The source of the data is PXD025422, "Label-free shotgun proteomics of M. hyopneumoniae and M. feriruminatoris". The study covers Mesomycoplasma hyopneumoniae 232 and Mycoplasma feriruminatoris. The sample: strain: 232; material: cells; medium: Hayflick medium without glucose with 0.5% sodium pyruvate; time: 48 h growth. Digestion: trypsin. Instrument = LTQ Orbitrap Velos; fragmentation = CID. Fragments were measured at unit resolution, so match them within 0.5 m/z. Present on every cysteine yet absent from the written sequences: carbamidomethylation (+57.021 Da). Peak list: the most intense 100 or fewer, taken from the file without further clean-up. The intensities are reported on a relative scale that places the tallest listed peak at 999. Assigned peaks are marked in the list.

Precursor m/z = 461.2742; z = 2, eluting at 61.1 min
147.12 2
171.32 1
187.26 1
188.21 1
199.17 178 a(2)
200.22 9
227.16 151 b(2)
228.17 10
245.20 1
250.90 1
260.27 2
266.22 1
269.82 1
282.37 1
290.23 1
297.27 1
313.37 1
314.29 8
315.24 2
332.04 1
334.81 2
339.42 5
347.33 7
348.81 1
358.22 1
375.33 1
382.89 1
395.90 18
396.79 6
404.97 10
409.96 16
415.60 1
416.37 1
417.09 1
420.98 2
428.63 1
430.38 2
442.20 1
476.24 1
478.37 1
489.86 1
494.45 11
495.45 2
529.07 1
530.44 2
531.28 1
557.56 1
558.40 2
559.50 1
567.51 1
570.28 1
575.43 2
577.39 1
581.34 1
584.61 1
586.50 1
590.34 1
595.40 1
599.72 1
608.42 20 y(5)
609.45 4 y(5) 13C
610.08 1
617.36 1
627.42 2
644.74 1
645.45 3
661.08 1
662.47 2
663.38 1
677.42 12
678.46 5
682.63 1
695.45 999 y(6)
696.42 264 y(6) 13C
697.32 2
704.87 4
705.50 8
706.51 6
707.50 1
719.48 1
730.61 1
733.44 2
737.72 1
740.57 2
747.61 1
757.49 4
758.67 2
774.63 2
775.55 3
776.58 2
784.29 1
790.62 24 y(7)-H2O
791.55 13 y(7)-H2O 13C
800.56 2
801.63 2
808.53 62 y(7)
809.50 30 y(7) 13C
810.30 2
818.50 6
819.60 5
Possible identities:
#1 IISNFSLK [99%]
Modifications: none
Elemental formula: C43H72N10O12
Monoisotopic mass: 920.5331 Da
Cleavages seen: 3 of 7
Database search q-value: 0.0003
Protein: P110 membrane protein (p110, Q600G1)
Position in protein: 63-70
Protein's organism: Mesomycoplasma hyopneumoniae
Neutral mass: 920.534 Da
Residues the ladder does not order: N4-K8